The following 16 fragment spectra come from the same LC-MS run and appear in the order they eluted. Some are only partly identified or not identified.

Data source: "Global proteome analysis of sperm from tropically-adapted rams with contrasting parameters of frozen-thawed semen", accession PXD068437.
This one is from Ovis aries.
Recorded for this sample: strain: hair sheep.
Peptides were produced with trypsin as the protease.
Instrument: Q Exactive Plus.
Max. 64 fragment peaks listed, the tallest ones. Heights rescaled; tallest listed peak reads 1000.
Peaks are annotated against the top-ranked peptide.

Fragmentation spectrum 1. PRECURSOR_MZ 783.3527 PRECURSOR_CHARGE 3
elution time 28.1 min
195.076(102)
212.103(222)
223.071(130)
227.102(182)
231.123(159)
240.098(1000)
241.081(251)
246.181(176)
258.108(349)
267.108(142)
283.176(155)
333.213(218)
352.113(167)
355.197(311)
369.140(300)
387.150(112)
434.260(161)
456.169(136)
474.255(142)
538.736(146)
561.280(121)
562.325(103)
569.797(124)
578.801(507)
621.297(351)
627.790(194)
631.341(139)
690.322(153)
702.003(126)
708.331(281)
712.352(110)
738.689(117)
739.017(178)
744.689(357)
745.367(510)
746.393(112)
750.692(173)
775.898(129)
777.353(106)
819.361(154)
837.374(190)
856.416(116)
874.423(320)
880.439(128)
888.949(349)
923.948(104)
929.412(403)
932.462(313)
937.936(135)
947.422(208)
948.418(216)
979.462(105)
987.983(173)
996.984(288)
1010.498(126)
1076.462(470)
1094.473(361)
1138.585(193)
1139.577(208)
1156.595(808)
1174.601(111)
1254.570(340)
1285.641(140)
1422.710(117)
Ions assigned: 246.181 [y2] | 333.213 [y3] | 434.260 [y4] | 1254.570 [y11] | 627.790 [y11 2+] | 937.936 [y16 2+] | 258.108 [b2] | 387.150 [b3] | 1094.473 [b9] | 631.341 [y6-H3PO4] | 874.423 [y8-H3PO4] | 1156.595 [y11-H3PO4] | 578.801 [y11-H3PO4 2+] | 1285.641 [y12-H3PO4] | 775.898 [y14-H3PO4 2+] | 888.949 [y16-H3PO4 2+] | 932.462 [y17-H3PO4 2+] | 996.984 [y18-H3PO4 2+] | 240.098 [b2-H2O] | 241.081 [b2-NH3] | 369.140 [b3-H2O] | 456.169 [b4-H2O] | 947.422 [b8-H2O] | 1076.462 [b9-H2O] | 538.736 [b9-H2O 2+] | 750.692 [precursor-H3PO4 3+] | 777.353 [precursor-H2O 3+] | 227.102 [int. PE] | 267.108 [int. HE] | 283.176 [int. PGK] | 355.197 [int. PEK] | 621.297 [int. PEKHE] | 948.418 [b8-H2O isotope]
Peptide matches:
#1 EQESPEKHEPGKENS(ph)QTSVK 0.98
Formula: C93H151N28O41P; Mass error: +1.4 ppm; Bond coverage: 7 of 19; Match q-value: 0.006; Stretches of unproven order: E1-Q2, P5-E9, P10-Q16, V19-K20

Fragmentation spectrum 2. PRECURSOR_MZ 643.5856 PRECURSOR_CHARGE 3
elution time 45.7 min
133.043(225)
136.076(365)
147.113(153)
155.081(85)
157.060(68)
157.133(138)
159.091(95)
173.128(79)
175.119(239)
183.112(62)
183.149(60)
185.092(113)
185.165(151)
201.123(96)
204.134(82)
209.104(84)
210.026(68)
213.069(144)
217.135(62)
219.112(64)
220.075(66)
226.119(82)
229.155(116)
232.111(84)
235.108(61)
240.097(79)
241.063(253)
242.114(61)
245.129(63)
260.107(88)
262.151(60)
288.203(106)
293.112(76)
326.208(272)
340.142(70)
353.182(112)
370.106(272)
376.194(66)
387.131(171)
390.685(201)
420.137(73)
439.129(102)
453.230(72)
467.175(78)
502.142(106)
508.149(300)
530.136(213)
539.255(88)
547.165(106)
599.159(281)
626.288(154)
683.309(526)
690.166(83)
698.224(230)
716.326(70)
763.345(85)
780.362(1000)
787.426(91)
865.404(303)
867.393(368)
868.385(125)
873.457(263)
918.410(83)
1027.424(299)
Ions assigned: 175.119 [y1] | 262.151 [y2] | 376.194 [y3] | 539.255 [y4] | 626.288 [y5] | 683.309 [y6] | 780.362 [y7] | 390.685 [y7 2+] | 867.393 [y8] | 1027.424 [y9] | 241.063 [b2] | 370.106 [b3] | 530.136 [b4] | 690.166 [b5] | 213.069 [a2] | 502.142 [a4] | 155.081 [int. PG] | 185.092 [int. SP] | 232.111 [int. C(cam)V-CO] | 242.114 [int. SPG] | 260.107 [int. C(cam)V] | 387.131 [int. PEC(cam)] | 420.137 [int. C(cam)C(cam)V] | 547.165 [int. PEC(cam)C(cam)] | 133.043 [imm(C(cam))] | 136.076 [imm(Y)]
Peptide matches:
#1 C(pyrocam)PEC(cam)C(cam)VIC(cam)SPGSYNSR 0.75

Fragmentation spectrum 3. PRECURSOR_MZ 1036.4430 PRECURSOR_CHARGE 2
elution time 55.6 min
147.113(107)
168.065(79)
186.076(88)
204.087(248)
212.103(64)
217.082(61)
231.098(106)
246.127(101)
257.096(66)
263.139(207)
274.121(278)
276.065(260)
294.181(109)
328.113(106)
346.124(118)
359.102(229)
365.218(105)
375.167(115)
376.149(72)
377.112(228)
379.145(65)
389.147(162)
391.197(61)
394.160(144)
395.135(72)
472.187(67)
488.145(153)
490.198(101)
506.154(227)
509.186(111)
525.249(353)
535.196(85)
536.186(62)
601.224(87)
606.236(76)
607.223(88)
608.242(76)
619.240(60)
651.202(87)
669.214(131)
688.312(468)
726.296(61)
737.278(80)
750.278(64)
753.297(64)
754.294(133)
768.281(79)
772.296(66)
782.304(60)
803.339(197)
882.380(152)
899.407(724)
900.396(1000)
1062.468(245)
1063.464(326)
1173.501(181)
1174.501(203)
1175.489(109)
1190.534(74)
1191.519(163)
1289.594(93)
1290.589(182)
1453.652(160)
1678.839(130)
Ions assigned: 147.113 [y1] | 294.181 [y2] | 365.218 [y3] | 525.249 [y4] | 688.312 [y5] | 803.339 [y6] | 900.396 [y7] | 1063.464 [y8] | 1191.519 [y9] | 1290.589 [y10] | 1453.652 [y11] | 274.121 [b2] | 389.147 [b3] | 490.198 [b4] | 619.240 [b5] | 782.304 [b6] | 1174.501 [y9-NH3] | 472.187 [b4-H2O] | 601.224 [b5-H2O] | 246.127 [a2] | 217.082 [int. DT] | 231.098 [int. TE] | 263.139 [int. YV] | 276.065 [int. C(cam)D] | 328.113 [int. DTE-H2O] | 346.124 [int. DTE] | 359.102 [int. C(cam)DT-H2O] | 376.149 [int. YPN(deam)] | 377.112 [int. C(cam)DT] | 379.145 [int. C(cam)AF] | 391.197 [int. YVQ] | 394.160 [int. TEY] | 506.154 [int. C(cam)DTE] | 509.186 [int. DTEY] | 607.223 [int. PN(deam)YC(cam)A]
Peptide matches:
#1 IC(cam)DTEYVQYPN(deam)YC(cam)AFK 0.98
Formula: C93H130N20O30S2; Mass error: +0.5 ppm; Bond coverage: 14 of 15; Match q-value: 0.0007; Stretches of unproven order: I1-C2

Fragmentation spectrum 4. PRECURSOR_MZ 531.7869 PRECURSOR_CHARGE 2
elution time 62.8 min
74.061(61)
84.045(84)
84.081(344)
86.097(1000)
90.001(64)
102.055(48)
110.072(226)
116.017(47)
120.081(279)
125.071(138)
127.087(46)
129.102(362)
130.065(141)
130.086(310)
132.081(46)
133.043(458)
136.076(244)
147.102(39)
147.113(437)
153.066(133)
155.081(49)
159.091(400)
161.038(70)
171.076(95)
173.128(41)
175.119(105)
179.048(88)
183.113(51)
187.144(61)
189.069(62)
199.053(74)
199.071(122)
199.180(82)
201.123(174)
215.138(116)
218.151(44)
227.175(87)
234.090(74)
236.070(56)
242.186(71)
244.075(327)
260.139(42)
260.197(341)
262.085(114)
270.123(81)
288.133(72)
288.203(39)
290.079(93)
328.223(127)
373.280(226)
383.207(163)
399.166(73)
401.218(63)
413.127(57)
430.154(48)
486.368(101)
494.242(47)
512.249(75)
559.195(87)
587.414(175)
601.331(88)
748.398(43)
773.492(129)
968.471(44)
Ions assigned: 147.113 [y1] | 260.197 [y2] | 373.280 [y3] | 486.368 [y4] | 587.414 [y5] | 773.492 [y6] | 290.079 [b2] | 129.102 [y1-H2O] | 130.086 [y1-NH3] | 242.186 [y2-H2O] | 559.195 [b4-H2O] | 133.043 [a1] | 262.085 [a2] | 187.144 [int. TI-CO] | 199.180 [int. IL-CO] | 215.138 [int. TI] | 227.175 [int. IL] | 260.139 [int. WT-CO] | 270.123 [int. WT-H2O] | 288.133 [int. WT] | 328.223 [int. TIL] | 383.207 [int. WTI-H2O] | 401.218 [int. WTI] | 74.061 [imm(T)] | 84.081 [imm(K-NH3)] | 86.097 [imm(L/I)] | 159.091 [imm(W)]
Peptide matches:
#1 C(cam)T(fo)WTILLK 0.75
#2 (fo)-C(cam)TWTILLK 0.05
#3 C(cam)TWT(fo)ILLK 0.05
Positional isomers that this scan does not fully resolve.
From protein: CUB domain-containing protein (JEQ12_011725, A0A836CSK9)

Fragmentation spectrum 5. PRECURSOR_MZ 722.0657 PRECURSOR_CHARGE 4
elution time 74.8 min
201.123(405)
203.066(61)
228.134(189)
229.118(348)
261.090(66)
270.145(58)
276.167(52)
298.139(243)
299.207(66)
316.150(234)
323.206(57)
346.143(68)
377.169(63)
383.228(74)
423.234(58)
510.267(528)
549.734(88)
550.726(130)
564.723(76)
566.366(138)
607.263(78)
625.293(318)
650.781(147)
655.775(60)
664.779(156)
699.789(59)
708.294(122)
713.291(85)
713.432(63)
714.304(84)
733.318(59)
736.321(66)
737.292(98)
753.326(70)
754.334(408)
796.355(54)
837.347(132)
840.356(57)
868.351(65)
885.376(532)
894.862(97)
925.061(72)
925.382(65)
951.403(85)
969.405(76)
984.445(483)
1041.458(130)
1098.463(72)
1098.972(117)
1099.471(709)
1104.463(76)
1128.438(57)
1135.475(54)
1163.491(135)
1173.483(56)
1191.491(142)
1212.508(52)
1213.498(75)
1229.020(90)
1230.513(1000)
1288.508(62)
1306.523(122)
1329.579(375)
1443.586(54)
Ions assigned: 276.167 [y2] | 423.234 [y3] | 510.267 [y4] | 625.293 [y5] | 754.334 [y6] | 885.376 [y7] | 984.445 [y8] | 1099.471 [y9] | 1230.513 [y10] | 1329.579 [y11] | 1041.458 [y17 2+] | 1098.972 [y18 2+] | 1163.491 [y19 2+] | 1229.020 [y20 2+] | 229.118 [b2] | 316.150 [b3] | 951.403 [b16 2+] | 736.321 [y6-H2O] | 868.351 [y7-NH3] | 1212.508 [y10-H2O] | 298.139 [b3-H2O] | 201.123 [a2] | 203.066 [int. DS] | 261.090 [int. ME] | 346.143 [int. VMD]
Peptide matches:
#1 IDSLMEN(deam)DREQSHVMDVMEDSFTR 0.95
Formula: C117H185N33O46S3; Mass error: +0.8 ppm; Bond coverage: 16 of 23; Stretches of unproven order: I1-D2, D8-H13, T23-R24

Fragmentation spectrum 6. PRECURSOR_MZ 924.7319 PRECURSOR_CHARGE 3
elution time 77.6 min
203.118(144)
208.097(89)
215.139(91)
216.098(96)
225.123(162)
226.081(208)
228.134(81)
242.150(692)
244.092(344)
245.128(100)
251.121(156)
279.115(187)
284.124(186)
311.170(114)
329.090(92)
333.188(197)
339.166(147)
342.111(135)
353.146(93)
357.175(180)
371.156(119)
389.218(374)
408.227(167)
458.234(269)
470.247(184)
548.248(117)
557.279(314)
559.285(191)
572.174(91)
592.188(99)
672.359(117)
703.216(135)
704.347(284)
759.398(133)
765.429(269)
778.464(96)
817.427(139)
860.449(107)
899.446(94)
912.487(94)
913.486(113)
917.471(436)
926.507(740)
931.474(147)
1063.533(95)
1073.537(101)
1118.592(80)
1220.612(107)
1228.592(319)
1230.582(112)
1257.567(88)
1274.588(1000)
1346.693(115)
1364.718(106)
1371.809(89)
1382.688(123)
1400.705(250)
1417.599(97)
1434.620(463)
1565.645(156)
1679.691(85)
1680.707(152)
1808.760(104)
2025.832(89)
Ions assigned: 333.188 [y3] | 470.247 [y4] | 557.279 [y5] | 704.347 [y6] | 817.427 [y7] | 931.474 [y8] | 1274.588 [y11] | 1434.620 [y12] | 1565.645 [y13] | 1679.691 [y14] | 1808.760 [y15] | 242.150 [b2] | 389.218 [b3] | 1257.567 [y11-NH3] | 1417.599 [y12-NH3] | 225.123 [b2-NH3] | 1680.707 [y14 isotope]
Peptide matches:
#1 LQFMVQGC(cam)ENMC(cam)PS(fo)MNLFSHGTR 0.85
Formula: C115H178N34O36S5; Mass error: -0.3 ppm; Bond coverage: 13 of 22; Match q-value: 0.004; From protein: Acrosomal vesicle protein 1 (ACRV1, A0AC11C2Z7); Stretches of unproven order: L1-Q2, M4-C8, P13-M15, G21-R23

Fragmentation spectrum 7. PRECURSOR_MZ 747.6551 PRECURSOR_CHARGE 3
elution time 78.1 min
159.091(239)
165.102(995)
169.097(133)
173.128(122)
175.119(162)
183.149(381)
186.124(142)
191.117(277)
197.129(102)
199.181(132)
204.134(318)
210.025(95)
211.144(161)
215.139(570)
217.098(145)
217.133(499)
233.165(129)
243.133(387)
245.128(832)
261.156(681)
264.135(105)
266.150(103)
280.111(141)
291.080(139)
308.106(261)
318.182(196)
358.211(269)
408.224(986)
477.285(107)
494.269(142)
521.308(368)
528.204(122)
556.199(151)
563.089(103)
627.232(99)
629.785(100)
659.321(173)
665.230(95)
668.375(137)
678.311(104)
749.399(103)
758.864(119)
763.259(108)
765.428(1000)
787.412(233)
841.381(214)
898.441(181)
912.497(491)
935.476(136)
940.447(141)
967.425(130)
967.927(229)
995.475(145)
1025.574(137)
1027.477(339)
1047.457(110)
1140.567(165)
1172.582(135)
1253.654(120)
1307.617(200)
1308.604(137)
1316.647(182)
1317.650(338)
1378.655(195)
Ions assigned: none made
Peptide matches: no confident match

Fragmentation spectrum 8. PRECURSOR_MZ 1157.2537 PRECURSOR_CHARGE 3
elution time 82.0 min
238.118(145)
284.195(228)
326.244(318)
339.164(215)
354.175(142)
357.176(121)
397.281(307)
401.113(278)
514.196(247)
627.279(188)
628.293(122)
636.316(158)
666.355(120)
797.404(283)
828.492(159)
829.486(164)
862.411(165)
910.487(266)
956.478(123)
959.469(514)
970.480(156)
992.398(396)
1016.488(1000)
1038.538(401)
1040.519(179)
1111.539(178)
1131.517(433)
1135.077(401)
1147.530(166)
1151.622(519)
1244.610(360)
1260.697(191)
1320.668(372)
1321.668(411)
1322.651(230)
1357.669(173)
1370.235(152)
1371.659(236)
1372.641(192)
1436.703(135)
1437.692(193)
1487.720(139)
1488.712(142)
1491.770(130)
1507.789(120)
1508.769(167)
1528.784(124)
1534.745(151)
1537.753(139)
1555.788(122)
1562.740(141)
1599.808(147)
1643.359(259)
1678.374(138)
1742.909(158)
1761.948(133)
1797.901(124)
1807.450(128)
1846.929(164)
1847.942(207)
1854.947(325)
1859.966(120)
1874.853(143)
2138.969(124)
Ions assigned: 636.316 [y6] | 862.411 [y8] | 959.469 [y9] | 1016.488 [y10] | 1131.517 [y11] | 1244.610 [y12] | 1357.669 [y13] | 1599.808 [y15] | 1487.720 [y26 2+] | 326.244 [b3] | 397.281 [b4] | 1508.769 [b13-H2O] | 284.195 [int. VLA]
Peptide matches:
#1 IVLAVYDLHLNC(cam)DKESLEIIDGPPES(fo)SSSLK 0.10
#2 IVLAVYDLHLNC(cam)DKESLEIIDGPPESS(fo)SSLK 0.10
#3 IVLAVYDLHLNC(cam)DKESLEIIDGPPESSS(fo)SLK 0.10
#4 IVLAVYDLHLNC(cam)DKESLEIIDGPPESSSS(fo)LK 0.10
Positional isomers that this scan does not fully resolve.

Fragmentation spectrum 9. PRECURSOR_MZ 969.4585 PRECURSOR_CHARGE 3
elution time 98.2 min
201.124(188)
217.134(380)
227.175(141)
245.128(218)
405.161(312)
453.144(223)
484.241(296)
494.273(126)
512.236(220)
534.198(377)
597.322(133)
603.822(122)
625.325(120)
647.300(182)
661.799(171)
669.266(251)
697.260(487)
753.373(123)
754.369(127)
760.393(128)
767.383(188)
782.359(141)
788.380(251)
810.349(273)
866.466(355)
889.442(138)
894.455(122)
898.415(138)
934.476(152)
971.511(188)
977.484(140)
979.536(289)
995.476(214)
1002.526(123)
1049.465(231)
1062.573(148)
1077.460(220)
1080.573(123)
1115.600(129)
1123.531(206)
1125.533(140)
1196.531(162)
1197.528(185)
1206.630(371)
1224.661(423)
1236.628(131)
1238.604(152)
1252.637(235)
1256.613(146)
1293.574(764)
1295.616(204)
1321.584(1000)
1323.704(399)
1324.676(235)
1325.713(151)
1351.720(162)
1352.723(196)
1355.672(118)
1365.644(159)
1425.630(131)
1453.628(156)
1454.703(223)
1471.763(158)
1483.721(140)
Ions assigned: none made
Peptide matches: unassigned

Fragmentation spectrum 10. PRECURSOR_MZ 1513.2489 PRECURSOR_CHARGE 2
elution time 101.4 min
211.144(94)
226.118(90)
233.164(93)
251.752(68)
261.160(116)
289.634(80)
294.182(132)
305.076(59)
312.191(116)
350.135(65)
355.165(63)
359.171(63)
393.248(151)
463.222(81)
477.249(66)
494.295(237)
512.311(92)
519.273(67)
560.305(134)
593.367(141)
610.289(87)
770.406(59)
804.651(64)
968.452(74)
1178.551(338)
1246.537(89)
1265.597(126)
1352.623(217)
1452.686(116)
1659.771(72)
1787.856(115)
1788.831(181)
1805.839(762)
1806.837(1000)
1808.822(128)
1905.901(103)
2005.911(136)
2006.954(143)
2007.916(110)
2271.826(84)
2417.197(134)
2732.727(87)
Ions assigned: 560.305 [y5] | 1178.551 [y10] | 1265.597 [y11] | 1352.623 [y12] | 1806.837 [y16] | 1905.901 [y17] | 2006.954 [y18] | 2417.197 [y22] | 261.160 [b2] | 1788.831 [y16-H2O] | 233.164 [a2] | 211.144 [int. PI] | 294.182 [int. PIT-H2O] | 312.191 [int. PIT] | 359.171 [int. PNF] | 512.311 [int. PITVT]
Peptide matches:
#1 LFNSFPITVTVPQ(deam)EVSSPNFMENVAEK 0.50
#2 LFN(deam)SFPITVTVPQEVSSPNFMENVAEK 0.30
Positional isomers that this scan does not fully resolve.

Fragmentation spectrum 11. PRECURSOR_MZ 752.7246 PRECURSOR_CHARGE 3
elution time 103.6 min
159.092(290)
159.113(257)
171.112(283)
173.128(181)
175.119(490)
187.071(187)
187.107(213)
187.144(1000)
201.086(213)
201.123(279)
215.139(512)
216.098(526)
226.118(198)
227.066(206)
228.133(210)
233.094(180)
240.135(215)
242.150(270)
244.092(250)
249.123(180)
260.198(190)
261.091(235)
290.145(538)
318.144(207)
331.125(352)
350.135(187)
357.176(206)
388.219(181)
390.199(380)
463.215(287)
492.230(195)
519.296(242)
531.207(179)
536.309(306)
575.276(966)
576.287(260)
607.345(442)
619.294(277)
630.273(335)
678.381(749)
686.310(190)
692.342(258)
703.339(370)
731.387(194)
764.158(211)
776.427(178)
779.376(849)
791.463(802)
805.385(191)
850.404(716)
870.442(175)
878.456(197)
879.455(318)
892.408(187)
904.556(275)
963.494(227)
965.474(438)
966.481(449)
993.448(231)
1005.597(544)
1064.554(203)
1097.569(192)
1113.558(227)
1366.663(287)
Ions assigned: 175.119 [y1] | 290.145 [y2] | 575.276 [y5] | 703.339 [y6] | 850.404 [y7] | 963.494 [y8] | 1064.554 [y9] | 1366.663 [y13] | 215.139 [b2] | 776.427 [b7] | 686.310 [y6-NH3] | 187.144 [a2] | 216.098 [int. GGT] | 350.135 [int. YGE] | 463.215 [int. LYGE]
Peptide matches:
#1 TLYGEIVLSGGTTLFQGLDDR via the M+1 peak 0.99
Formula: C100H159N25O34; Bond coverage: 10 of 20; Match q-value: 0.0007; From protein: Actin related protein T2 (ACTRT2, A0AC11D443); Stretches of unproven order: T1-L2, Y3-V7, S9-T12, G17-D19

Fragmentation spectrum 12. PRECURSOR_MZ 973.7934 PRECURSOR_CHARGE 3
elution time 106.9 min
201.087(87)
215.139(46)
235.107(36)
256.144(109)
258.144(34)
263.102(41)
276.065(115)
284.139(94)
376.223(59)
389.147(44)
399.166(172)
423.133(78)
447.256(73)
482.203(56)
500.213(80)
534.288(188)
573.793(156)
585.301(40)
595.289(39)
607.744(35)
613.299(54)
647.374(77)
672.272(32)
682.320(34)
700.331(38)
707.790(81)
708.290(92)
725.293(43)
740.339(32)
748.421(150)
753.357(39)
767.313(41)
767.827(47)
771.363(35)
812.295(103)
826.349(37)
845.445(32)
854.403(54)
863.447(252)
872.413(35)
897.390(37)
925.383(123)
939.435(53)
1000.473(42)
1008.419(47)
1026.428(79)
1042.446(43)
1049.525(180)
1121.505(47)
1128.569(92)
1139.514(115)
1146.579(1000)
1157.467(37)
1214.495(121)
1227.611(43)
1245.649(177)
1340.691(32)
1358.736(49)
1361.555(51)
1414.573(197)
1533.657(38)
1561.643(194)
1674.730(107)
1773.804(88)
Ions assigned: 376.223 [y3] | 447.256 [y4] | 534.288 [y5] | 647.374 [y6] | 748.421 [y7] | 863.447 [y8] | 1049.525 [y9] | 1146.579 [y10] | 573.793 [y10 2+] | 1245.649 [y11] | 1358.736 [y12] | 201.087 [b2] | 812.295 [b8] | 925.383 [b9] | 1026.428 [b10] | 1139.514 [b11] | 1414.573 [b13] | 707.790 [b13 2+] | 1561.643 [b14] | 1674.730 [b15] | 1773.804 [b16] | 258.144 [y2-NH3] | 845.445 [y8-H2O] | 1128.569 [y10-H2O] | 1008.419 [b10-H2O] | 1121.505 [b11-H2O] | 897.390 [a9] | 215.139 [int. IT] | 235.107 [int. DF-CO] | 256.144 [int. PW-CO] | 263.102 [int. DF] | 276.065 [int. C(cam)D] | 284.139 [int. PW] | 389.147 [int. LC(cam)D] | 399.166 [int. PWD] | 423.133 [int. C(cam)DF] | 500.213 [int. PWDT] | 613.299 [int. PWDTL] | 700.331 [int. PWDTLS] | 708.290 [b13 2+ isotope]
Peptide matches:
#1 AEGN(deam)GNMHITLC(cam)DFIVPWDTLSATQK 0.75
#2 AEGNGN(deam)MHITLC(cam)DFIVPWDTLSATQK 0.15
Positional isomers that this scan does not fully resolve.

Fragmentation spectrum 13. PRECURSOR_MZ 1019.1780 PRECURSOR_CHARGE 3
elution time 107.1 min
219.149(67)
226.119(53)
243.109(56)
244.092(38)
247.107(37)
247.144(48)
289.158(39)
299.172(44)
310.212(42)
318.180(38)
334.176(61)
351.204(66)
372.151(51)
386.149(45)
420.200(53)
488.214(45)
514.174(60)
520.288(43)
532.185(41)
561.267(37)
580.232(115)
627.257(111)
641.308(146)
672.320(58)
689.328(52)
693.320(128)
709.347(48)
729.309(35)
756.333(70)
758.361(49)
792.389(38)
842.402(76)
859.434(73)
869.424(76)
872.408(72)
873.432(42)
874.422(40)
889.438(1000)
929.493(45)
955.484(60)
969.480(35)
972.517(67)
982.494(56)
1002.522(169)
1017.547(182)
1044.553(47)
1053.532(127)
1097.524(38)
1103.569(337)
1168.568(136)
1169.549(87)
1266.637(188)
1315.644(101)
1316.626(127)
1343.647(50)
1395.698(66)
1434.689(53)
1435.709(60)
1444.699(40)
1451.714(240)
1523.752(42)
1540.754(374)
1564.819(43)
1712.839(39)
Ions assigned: 289.158 [y2] | 420.200 [y3] | 580.232 [y4] | 693.320 [y5] | 792.389 [y6] | 889.438 [y7] | 1002.522 [y8] | 1103.569 [y9] | 1266.637 [y10] | 1451.714 [y12] | 1564.819 [y13] | 247.144 [b2] | 318.180 [b3] | 561.267 [b5] | 689.328 [b6] | 859.434 [b8] | 972.517 [b9] | 1343.647 [b13] | 872.408 [y7-NH3] | 1434.689 [y12-NH3] | 969.480 [y16-NH3 2+] | 1395.698 [y25-H2O 2+] | 729.309 [b7-NH3] | 842.402 [b8-NH3] | 955.484 [b9-NH3] | 219.149 [a2] | 243.109 [int. NQ] | 244.092 [int. EN] | 299.172 [int. QGL] | 310.212 [int. LPV] | 372.151 [int. ENQ]
Peptide matches:
#1 FVAENQGLIAGNEFLGQYTLPVLC(cam)MNR via the M+1 peak 0.99
Formula: C136H212N36O40S2; Bond coverage: 18 of 26; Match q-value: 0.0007; Stretches of unproven order: F1-V2, E4-N5, G7-L8, A10-E13, G16-Q17, N26-R27

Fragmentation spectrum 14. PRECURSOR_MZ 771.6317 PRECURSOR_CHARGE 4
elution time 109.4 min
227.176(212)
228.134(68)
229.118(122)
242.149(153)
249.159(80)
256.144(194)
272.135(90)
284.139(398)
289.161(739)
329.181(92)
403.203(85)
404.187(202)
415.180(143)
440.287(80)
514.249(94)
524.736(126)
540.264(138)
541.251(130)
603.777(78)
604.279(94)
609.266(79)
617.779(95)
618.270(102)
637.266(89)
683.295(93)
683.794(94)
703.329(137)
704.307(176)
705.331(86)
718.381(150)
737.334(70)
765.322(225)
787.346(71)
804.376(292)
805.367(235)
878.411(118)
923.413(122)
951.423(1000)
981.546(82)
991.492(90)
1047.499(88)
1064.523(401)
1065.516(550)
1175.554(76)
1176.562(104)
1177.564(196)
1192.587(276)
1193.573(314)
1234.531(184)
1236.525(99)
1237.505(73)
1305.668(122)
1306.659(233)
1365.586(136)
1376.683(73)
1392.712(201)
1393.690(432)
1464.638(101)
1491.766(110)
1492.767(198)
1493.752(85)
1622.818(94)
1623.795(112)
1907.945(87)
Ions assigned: 289.161 [y2] | 404.187 [y3] | 541.251 [y4] | 704.307 [y5] | 805.367 [y6] | 1065.516 [y8] | 1193.573 [y9] | 1306.659 [y10] | 1393.690 [y11] | 1492.767 [y12] | 1623.795 [y13] | 227.176 [b2] | 991.492 [b11] | 1177.564 [b12] | 272.135 [y2-NH3] | 787.346 [y6-H2O] | 1047.499 [y8-H2O] | 524.736 [y8-NH3 2+] | 1175.554 [y9-H2O] | 1176.562 [y9-NH3] | 1376.683 [y11-NH3] | 228.134 [int. IGG] | 242.149 [int. LQ] | 256.144 [int. WP-CO] | 284.139 [int. WP] | 329.181 [int. SLQ] | 415.180 [int. PWM] | 514.249 [int. PWMV]
Peptide matches:
#1 IIGGQDAAHGAWPWMVSLQIFTYHN(deam)NR 0.70
#2 IIGGQDAAHGAWPWMVSLQ(deam)IFTYHNNR 0.15
#3 IIGGQDAAHGAWPWMVSLQIFTYHNNR via the M+1 peak 0.05

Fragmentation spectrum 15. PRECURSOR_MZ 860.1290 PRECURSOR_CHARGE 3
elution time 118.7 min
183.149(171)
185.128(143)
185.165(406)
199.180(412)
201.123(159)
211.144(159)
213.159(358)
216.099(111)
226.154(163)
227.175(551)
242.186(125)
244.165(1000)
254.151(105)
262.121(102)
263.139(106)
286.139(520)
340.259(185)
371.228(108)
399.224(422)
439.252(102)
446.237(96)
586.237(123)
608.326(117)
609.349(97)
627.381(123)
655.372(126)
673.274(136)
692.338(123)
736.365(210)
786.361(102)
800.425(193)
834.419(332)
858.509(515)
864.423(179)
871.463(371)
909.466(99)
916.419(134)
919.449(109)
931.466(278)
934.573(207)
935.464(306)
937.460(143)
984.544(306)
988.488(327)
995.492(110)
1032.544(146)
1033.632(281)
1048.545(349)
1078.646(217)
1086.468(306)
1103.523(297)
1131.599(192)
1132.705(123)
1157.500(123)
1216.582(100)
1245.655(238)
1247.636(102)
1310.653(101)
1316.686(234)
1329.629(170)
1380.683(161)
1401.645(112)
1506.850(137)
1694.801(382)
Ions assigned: 244.165 [y2] | 692.338 [y5] | 916.419 [y7] | 1329.629 [y11] | 864.423 [y15 2+] | 286.139 [b3] | 399.224 [b4] | 1078.646 [b10] | 226.154 [y2-H2O] | 371.228 [a4]
Peptide matches:
#1 GDLLLKPIVEVAGQDISHWFDPK via the M+1 peak 0.90
Formula: C120H185N29O34; Bond coverage: 8 of 22; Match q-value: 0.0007; Stretches of unproven order: G1-L3, L5-I8, V9-E10, V11-A12, G13-I16, S17-H18, W19-D21, P22-K23

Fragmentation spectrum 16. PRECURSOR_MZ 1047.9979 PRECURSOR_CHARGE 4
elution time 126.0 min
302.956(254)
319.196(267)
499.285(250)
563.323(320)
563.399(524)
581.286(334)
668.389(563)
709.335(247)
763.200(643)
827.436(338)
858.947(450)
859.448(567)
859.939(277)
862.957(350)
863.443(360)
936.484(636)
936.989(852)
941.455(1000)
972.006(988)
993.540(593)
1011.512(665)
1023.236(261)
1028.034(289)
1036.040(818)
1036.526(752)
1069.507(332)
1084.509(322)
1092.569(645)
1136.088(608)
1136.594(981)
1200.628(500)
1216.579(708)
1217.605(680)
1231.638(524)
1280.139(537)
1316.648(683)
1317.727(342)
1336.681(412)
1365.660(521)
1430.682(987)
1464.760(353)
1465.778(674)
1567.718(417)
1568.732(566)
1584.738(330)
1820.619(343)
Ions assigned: 668.389 [y5] | 827.436 [y14 2+] | 862.957 [y15 2+] | 936.484 [y16 2+] | 972.006 [y17 2+] | 1036.040 [y18 2+] | 1092.569 [y19 2+] | 1136.088 [y20 2+] | 1280.139 [y22 2+] | 1336.681 [y23 2+] | 1464.760 [y12-NH3] | 936.989 [y16 2+ isotope] | 1136.594 [y20 2+ isotope]
Peptide matches:
#1 C(cam)TDSLC(cam)EFGGLSSTLC(cam)QSLQAFATAC(cam)QAQGIRPPIWR via the M+2 peak 0.90
Formula: C178H280N52O57S4; Bond coverage: 10 of 36; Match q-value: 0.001; Stretches of unproven order: C1-T14, C16-Q17, T24-R32, P33-R37